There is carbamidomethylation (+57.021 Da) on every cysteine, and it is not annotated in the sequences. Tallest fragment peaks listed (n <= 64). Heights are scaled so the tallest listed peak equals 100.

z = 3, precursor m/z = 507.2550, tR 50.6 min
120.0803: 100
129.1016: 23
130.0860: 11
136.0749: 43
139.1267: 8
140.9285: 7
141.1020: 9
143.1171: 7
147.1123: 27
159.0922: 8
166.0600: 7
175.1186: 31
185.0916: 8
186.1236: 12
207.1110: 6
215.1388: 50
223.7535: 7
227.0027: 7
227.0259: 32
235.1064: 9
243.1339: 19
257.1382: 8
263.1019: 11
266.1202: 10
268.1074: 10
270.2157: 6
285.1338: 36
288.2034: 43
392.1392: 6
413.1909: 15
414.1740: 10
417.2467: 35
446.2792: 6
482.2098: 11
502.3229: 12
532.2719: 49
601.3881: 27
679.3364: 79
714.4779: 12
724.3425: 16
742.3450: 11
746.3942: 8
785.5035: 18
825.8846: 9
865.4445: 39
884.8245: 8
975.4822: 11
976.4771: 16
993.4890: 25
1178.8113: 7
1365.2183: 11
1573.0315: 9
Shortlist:
1. LEFHQSVFDELR [99%]
Modified residues: none | Calculated monoisotopic mass: 1518.7467 Da | Intensity explained: 61% | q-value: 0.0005 | From protein: Negative elongation factor B (NELFB, Q8WX92) | Residues: 59-70 | Precursor neutral mass: 1518.743 Da | Residues the ladder does not order: L1-E2, F3-H4
Peak assignments:
* 175.1186 = y1+
* 288.2034 = y2+
* 417.2467 = y3+
* 532.2719 = y4+
* 679.3364 = y5+
* 865.4445 = y7+
* 993.4890 = y8+
* 243.1339 = b2+
* 742.3450 = b6+
* 975.4822 = y8-H2O+
* 976.4771 = y8-NH3+
* 724.3425 = b6-H2O+
* 215.1388 = a2+
* 235.1064 = int. FD-CO
* 257.1382 = int. FH-CO
* 263.1019 = int. FD
* 285.1338 = int. FH
* 413.1909 = int. FHQ
* 414.1740 = int. EFH
* 120.0803 = imm. F

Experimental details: The sample derives from Homo sapiens. Host proteins taking part in repair of hepatitis B virus relaxed circular DNA into cccDNA were sought with an in vitro repair system. Streptavidin beads carrying biotinylated HBV rcDNA, or beads without rcDNA as control, were incubated with HepG2-NTCP-K7 cell extract, and the bound proteins were identified by mass spectrometry. Biotinylated HBV rcDNA on streptavidin magnetic beads incubated 5 min with HepG2-NTCP-K7 extract; washed, proteins eluted in 8 M urea, digested; LC-MS/MS on Orbitrap Exploris 480. Sample conditions: strain: HepG2-NTCP-K7; material: cell extract; time: 5 min; extract: streptavidin bead pull-down, urea elution. Proteolytic enzyme: trypsin. MS/MS on Orbitrap Exploris 480, fragmentation by HCD.